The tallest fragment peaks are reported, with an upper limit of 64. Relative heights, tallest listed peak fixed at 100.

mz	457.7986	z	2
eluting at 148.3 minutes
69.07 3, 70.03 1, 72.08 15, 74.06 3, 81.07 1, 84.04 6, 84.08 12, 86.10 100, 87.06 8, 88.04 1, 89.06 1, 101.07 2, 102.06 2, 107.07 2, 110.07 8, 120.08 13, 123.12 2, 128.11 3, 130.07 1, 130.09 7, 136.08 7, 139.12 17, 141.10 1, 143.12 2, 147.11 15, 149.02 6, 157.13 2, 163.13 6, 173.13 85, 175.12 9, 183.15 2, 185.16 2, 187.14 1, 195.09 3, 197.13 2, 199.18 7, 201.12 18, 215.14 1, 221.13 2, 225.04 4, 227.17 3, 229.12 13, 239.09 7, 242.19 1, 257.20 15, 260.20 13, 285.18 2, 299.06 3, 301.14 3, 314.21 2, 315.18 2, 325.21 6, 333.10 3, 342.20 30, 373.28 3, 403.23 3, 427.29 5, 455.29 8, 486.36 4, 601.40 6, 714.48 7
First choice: SLIDLIIK (0.99)
Modifications: none | Chemical formula: C43H79N9O12 | Precursor error: -2.4 ppm | Intensity explained: 64% | Bonds covered: 6 of 7 | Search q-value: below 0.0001 | Species: Schistosoma mansoni | Measured neutral mass: 913.583 Da | Residues whose order the peaks leave open: S1-L2
Annotation: 86.10: immonium L/I | 173.13: a2 | 342.20: int LID | 201.12: b2 | 147.11: y1 | 260.20: y2 | 229.12: int ID | 84.08: immonium K-NH3 | 455.29: int LIDL | 199.18: int LI-CO | 714.48: y6 | 130.09: y1-NH3 | 601.40: y5 | 486.36: y4 | 227.17: int LI | 373.28: y3 | 314.21: b3 | 242.19: y2-H2O | 88.04: immonium D

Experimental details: The sample derives from Schistosoma mansoni. The sample: material: male posterior third (back end); time: adult, 45 days after mouse infection; sex: male. Enzyme used for proteolysis: trypsin.